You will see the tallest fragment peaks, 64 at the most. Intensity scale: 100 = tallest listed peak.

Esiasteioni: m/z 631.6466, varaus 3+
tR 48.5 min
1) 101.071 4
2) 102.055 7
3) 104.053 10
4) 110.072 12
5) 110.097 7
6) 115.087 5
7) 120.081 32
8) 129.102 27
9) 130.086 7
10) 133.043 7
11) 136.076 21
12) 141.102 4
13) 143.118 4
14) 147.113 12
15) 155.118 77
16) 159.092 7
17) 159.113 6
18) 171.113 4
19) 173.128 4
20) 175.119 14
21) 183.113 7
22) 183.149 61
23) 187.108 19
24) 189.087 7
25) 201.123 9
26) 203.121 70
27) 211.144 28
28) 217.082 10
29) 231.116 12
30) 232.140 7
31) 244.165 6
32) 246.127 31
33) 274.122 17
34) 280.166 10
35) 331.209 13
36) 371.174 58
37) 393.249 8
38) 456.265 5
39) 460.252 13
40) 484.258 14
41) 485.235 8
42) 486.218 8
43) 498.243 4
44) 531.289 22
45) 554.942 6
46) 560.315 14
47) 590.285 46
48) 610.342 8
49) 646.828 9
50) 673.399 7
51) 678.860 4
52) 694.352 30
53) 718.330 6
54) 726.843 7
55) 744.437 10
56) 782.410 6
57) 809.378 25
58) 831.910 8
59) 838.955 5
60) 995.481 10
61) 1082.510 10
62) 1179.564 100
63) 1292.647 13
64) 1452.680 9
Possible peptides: {"VMPIC(+57.02)LPSK(+58.01)DYAEVGR": "75%", "something unlisted": "25%"}
Measured neutral mass: 1891.918 Da
Peak labels: 175.119 = y1 +R; 232.140 = y2 +G; 331.209 = y3 +V; 460.252 = y4 +E; 531.289 = y5 +A; 694.352 = y6 +Y; 809.378 = y7 +D; 995.481 = y8 +K(+58.01); 498.243 = y8++; 1082.510 = y9 +S; 1179.564 = y10 +P; 590.285 = y10++; 1292.647 = y11 +L; 646.828 = y11++; 1452.680 = y12 +C(+57.02); 726.843 = y12++; 831.910 = y14++ +PI; 554.942 = y14+++; 231.116 = b2 +VM; 718.330 = y12-NH3++; 203.121 = a2; 183.149 = int. PI-CO; 211.144 = int. PI; 246.127 = int. IC(+57.02)-CO; 274.122 = int. IC(+57.02); 371.174 = int. PIC(+57.02); 484.258 = int. PIC(+57.02)L; 486.218 = int. PSK(+58.01)D; 102.055 = imm(E); 104.053 = imm(M); 133.043 = imm(C(cam)); 136.076 = imm(Y)

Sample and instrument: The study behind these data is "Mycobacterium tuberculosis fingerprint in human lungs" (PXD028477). Species in the dataset: Homo sapiens and Mycobacterium tuberculosis H37Rv. Recorded for this sample: material: exhaled breath condensate; extract: total protein, trypsin digest. enzyme=trypsin. Source instrument: Q Exactive HF-X.